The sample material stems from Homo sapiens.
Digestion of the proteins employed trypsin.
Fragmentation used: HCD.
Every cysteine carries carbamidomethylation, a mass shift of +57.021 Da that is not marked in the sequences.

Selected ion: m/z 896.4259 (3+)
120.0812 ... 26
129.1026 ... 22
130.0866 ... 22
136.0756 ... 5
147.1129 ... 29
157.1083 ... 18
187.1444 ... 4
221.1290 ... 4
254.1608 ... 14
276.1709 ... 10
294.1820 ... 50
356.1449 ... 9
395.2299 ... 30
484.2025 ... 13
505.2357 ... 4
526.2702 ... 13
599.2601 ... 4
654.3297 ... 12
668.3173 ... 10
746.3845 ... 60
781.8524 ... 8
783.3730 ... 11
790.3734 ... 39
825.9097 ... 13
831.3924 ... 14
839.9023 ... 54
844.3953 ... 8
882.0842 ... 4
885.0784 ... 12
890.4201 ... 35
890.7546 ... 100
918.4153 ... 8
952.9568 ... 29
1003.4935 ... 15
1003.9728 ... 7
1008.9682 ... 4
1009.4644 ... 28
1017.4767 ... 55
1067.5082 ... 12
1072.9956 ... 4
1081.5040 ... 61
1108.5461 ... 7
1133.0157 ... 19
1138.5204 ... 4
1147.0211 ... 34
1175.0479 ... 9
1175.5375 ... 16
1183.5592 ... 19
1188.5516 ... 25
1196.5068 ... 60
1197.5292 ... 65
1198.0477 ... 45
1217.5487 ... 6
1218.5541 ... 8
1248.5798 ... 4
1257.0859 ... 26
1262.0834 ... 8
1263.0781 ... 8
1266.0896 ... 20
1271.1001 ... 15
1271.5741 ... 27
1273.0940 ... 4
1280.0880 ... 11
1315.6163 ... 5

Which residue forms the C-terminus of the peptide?
That is lysine (K).

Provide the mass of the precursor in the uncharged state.
2686.256 Da, obtained as 3 × (m/z − 1.00728).

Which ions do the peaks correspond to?
- 120.0812: immonium F
- 129.1026: y(1)-18
- 130.0866: y(1)-17
- 136.0756: immonium Y
- 147.1129: y(1)
- 254.1608: b(2)
- 276.1709: y(2)-18
- 294.1820: y(2)
- 356.1449: internal-PEE
- 395.2299: y(3)
- 484.2025: internal-PEEQ
- 505.2357: y(8)(2+)
- 526.2702: y(4)
- 654.3297: y(5)
- 668.3173: b(6)
- 746.3845: y(12)(2+)
- 781.8524: b(13)-17(2+)
- 783.3730: y(6)
- 790.3734: b(13)(2+)
- 831.3924: b(7)
- 839.9023: b(14)(2+)
- 844.3953: y(21)(3+)
- 890.4201: p-18(3+)
- 890.7546: p-17(3+)
- 918.4153: b(8)
- 952.9568: b(16)(2+)
- 1008.9682: b(17)-17(2+)
- 1009.4644: y(8)
- 1017.4767: b(17)(2+)
- 1072.9956: b(18)-17(2+)
- 1081.5040: b(18)(2+)
- 1108.5461: y(9)
- 1138.5204: b(19)-17(2+)
- 1147.0211: b(19)(2+)
- 1188.5516: b(20)-18(2+)
- 1196.5068: b(10)
- 1197.5292: b(20)(2+)
- 1217.5487: y(20)(2+)
- 1257.0859: y(21)-18(2+)
- 1262.0834: b(21)-18(2+)
- 1266.0896: y(21)(2+)
- 1271.1001: b(21)(2+)

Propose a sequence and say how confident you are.
RPPGMEYSYDINRVPEEQMTFK - 99%